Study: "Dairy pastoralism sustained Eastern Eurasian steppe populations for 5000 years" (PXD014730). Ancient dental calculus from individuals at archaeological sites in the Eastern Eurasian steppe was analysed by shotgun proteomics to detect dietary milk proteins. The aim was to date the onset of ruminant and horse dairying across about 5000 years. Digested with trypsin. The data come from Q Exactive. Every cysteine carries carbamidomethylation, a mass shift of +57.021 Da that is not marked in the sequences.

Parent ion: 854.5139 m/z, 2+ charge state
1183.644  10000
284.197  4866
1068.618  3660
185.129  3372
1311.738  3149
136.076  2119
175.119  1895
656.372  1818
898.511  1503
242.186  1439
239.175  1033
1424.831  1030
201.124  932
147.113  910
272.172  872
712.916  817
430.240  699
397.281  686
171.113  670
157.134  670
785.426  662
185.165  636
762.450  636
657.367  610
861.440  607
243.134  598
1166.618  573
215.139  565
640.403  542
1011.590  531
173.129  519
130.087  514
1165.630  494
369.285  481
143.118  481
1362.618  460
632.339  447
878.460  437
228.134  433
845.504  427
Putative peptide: no confident match